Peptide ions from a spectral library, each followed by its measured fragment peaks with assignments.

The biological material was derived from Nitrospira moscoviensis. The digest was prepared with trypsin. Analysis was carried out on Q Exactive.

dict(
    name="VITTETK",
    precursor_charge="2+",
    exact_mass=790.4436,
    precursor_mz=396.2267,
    peaks=[
    (70.0656,190),
    (72.0812,489,"imm(V)"),
    (72.4550,43),
    (74.0604,33,"imm(T)"),
    (84.0448,36,"imm(E-18)"),
    (84.0810,156,"imm(K-17)"),
    (86.0966,999,"imm(L/I)"),
    (110.0711,740),
    (112.0867,46),
    (129.1018,180,"y1-18"),
    (130.0858,71,"y1-17"),
    (136.0751,181),
    (147.1120,135,"y1"),
    (157.0963,46),
    (157.1330,185),
    (158.0917,39),
    (167.0926,53),
    (171.1485,59),
    (175.1184,178),
    (185.0918,41,"internal TT-18"),
    (185.1281,34),
    (185.1642,304,"a2"),
    (188.0486,39),
    (195.0873,78),
    (203.1019,34,"internal TT"),
    (209.0770,59),
    (213.1588,59,"b2"),
    (239.1125,41),
    (248.1593,121,"y2"),
    (249.1594,69),
    (258.1441,33),
    (301.1285,48),
    (332.1073,32),
    (359.1888,58,"y3-18"),
    (379.1981,44),
    (498.2454,32),
    (516.2573,48),
    (579.2972,123,"y5"),
    (607.2513,32),
    (652.3023,54)
]
)
Probability: 0.90

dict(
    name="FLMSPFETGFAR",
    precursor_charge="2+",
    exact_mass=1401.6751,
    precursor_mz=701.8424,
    peaks=[
    (104.0529,246,"imm(M)"),
    (110.0711,438),
    (120.0805,999,"imm(F)"),
    (127.0861,650),
    (129.1017,159),
    (130.0645,212),
    (132.0803,157),
    (136.0751,221),
    (159.0908,567),
    (169.0963,163),
    (172.0706,226),
    (175.1183,329,"y1"),
    (187.0861,241),
    (187.1064,131),
    (215.1018,253),
    (219.0790,169),
    (233.1635,813,"a2"),
    (245.1292,127),
    (258.1617,268),
    (261.1588,490,"b2"),
    (286.1535,537),
    (302.1330,162),
    (409.2290,299),
    (519.3116,183),
    (551.2888,130,"y5"),
    (585.3038,278),
    (731.3920,276),
    (740.4304,174),
    (818.4203,281),
    (827.3911,125,"y7"),
    (869.4722,219),
    (924.4490,442,"y8"),
    (931.4947,162),
    (1011.4826,327,"y9"),
    (1012.4717,137),
    (1032.5403,278),
    (1117.5616,132),
    (1142.5299,226,"y10"),
    (1143.5109,142),
    (1169.5891,189)
]
)
Probability: 0.99

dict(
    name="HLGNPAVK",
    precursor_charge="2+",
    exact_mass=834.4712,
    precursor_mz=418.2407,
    peaks=[
    (70.0655,702,"imm(P)"),
    (71.0860,75),
    (72.0813,438,"imm(V)"),
    (72.2712,182),
    (84.0447,130),
    (84.0810,229,"imm(K-17)"),
    (86.0966,143,"imm(L/I)"),
    (101.0711,54),
    (110.0711,999,"imm(H)"),
    (112.0866,54),
    (129.1019,333,"y1-18"),
    (130.0861,280,"y1-17"),
    (138.0655,58),
    (147.1119,434,"y1"),
    (149.0229,60),
    (158.0916,72),
    (169.0965,52,"internal PA"),
    (173.1270,59),
    (175.1182,540),
    (215.1381,71),
    (216.1345,59),
    (218.1493,89),
    (223.1541,351,"a2"),
    (234.1428,189),
    (237.1344,60),
    (246.1387,122),
    (246.1803,94,"y2"),
    (251.1490,264,"b2"),
    (260.1363,128,"b5(2+)"),
    (268.1631,59,"internal PAV"),
    (288.2017,80),
    (305.1823,53),
    (340.1604,90,"internal GNPA"),
    (382.2070,61,"internal LGNP"),
    (414.2677,126,"y4"),
    (422.2120,585,"b4"),
    (461.2429,79),
    (585.3302,119,"y6"),
    (590.2979,115,"b6"),
    (698.4163,67,"y7")
]
)
Probability: 0.99

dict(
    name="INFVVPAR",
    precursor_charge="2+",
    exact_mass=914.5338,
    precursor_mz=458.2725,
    peaks=[
    (70.0657,153,"imm(P)"),
    (72.0812,127,"imm(V)"),
    (72.3404,71),
    (72.5905,64),
    (72.5941,114),
    (72.5979,45),
    (75.2596,59),
    (86.0966,999,"imm(L/I)"),
    (88.0395,47),
    (96.9449,55),
    (110.0713,90),
    (117.5925,46),
    (120.0804,177,"imm(F)"),
    (129.1018,47),
    (141.1013,49),
    (143.1163,47),
    (157.1321,56),
    (167.0545,220),
    (175.1184,215,"y1"),
    (183.1120,58),
    (195.0881,52),
    (211.1071,84,"b2-17"),
    (219.1482,48),
    (225.0427,190),
    (228.1325,283,"b2"),
    (239.0932,245),
    (295.1028,45),
    (299.0609,138),
    (301.0428,48),
    (326.1799,138,"y3-17"),
    (330.1814,51),
    (338.8003,54),
    (343.2068,140,"y3"),
    (429.2456,61),
    (442.2769,205,"y4"),
    (541.3472,227,"y5"),
    (542.3440,64),
    (688.4102,194,"y6"),
    (689.4039,50),
    (802.4565,84,"y7")
]
)
Probability: 0.99

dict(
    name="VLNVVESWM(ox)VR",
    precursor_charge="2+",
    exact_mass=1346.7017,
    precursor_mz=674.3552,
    peaks=[
    (99.9997,179),
    (100.5777,138),
    (107.5754,139),
    (110.0713,150),
    (125.5142,159),
    (129.1019,247),
    (136.0754,276),
    (143.1937,148),
    (147.1128,185),
    (155.1170,179),
    (175.1187,317,"y1"),
    (185.1639,999,"a2"),
    (186.1231,505),
    (200.5560,168),
    (209.0320,241),
    (213.1592,531,"b2"),
    (214.1165,200),
    (301.0127,265),
    (316.2833,160),
    (327.2009,909,"b3"),
    (340.2009,176),
    (426.2683,253,"b4"),
    (470.3477,206),
    (607.3035,175,"y4"),
    (630.3295,212,"y5-64"),
    (759.3719,412,"y6-64"),
    (763.3951,217),
    (823.3724,351,"y6"),
    (858.4386,513,"y7-64"),
    (922.4266,631),
    (1021.4849,181),
    (1054.5007,180),
    (1071.5256,233)
]
)
Probability: 0.99

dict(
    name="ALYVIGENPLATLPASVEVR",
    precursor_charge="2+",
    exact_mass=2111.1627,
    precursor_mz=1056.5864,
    peaks=[
    (157.1331,88,"a2"),
    (175.1174,240,"y1"),
    (185.1273,186,"b2"),
    (209.0546,93),
    (235.1426,203,"internal YV-28"),
    (263.1380,171,"internal YV"),
    (274.1863,304,"y2"),
    (277.1533,83,"internal LY"),
    (301.0398,100),
    (303.1681,240),
    (348.1890,864,"b3"),
    (350.9211,84),
    (403.2286,92,"y3"),
    (419.2641,223,"a4"),
    (447.2589,446,"b4"),
    (470.3774,92),
    (476.4050,85),
    (496.3104,87,"internal PLATL"),
    (589.3311,108,"y5"),
    (757.4169,979,"y7"),
    (870.5013,266,"y8"),
    (971.5444,345,"y9"),
    (1042.5769,354,"y10"),
    (1155.6782,116,"y11"),
    (1156.6584,107),
    (1252.7181,999,"y12"),
    (1366.7532,328,"y13"),
    (1496.8164,143),
    (1515.9465,92),
    (1552.8225,629,"y15"),
    (1665.9165,259,"y16"),
    (1666.8948,155)
]
)
Probability: 0.99